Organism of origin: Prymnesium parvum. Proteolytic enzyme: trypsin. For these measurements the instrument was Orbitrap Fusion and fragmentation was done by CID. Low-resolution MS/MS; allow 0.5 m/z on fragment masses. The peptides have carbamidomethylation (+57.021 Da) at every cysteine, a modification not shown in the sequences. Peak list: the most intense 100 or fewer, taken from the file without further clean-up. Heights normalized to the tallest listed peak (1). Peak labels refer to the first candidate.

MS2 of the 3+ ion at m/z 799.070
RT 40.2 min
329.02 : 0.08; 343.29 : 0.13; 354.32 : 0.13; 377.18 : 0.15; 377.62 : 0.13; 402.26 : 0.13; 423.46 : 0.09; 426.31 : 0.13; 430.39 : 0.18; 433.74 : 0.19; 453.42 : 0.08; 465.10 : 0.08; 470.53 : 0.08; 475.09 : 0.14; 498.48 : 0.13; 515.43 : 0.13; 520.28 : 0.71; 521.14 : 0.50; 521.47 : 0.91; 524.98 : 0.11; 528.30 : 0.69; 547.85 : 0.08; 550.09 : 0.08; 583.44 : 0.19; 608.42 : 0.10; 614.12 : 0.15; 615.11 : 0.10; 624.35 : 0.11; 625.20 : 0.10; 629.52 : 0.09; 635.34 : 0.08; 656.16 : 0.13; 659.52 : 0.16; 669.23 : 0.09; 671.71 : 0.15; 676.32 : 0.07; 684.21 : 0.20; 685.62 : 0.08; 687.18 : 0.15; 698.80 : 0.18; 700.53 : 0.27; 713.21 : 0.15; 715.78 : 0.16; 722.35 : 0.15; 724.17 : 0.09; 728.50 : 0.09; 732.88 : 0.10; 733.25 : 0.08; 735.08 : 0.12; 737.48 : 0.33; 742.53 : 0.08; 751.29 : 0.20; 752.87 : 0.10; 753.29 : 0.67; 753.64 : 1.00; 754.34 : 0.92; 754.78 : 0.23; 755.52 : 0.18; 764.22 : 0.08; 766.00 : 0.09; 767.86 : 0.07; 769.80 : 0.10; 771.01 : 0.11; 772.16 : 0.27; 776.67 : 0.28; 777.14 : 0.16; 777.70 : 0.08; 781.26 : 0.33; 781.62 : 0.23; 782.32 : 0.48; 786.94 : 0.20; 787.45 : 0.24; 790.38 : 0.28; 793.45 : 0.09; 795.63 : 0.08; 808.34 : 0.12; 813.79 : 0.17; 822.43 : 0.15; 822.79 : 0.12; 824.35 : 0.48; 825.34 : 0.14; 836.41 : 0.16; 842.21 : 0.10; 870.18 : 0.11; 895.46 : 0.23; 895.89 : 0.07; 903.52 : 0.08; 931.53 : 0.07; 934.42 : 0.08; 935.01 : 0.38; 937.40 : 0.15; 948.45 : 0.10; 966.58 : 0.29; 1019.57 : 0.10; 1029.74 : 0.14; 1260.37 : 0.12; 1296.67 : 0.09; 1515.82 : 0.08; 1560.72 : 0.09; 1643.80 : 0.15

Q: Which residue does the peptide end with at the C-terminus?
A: Residue: arginine (R).

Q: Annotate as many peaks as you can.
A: 528.30 -> y4 | 656.16 -> y5 | 329.02 -> y5(2+) | 753.64 -> y6 | 824.35 -> y7 | 895.46 -> y8 | 966.58 -> y9 | 547.85 -> y10(2+) | 684.21 -> y13(2+) | 836.41 -> y16(2+) | 795.63 -> b8 | 433.74 -> b9(2+) | 515.43 -> b10(2+) | 934.42 -> b19(2+) | 948.45 -> y9-H2O | 825.34 -> y7 isotope

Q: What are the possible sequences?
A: VKPAEAQAAYSGQQAAAPQPQQR
ID confidence: 99%
Other contenders: -

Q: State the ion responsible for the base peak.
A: What appears at m/z 753.64 is y6, namely the last 6 residues (PQPQQR), charge 1+.

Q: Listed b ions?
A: b8, b9, b10 and b19.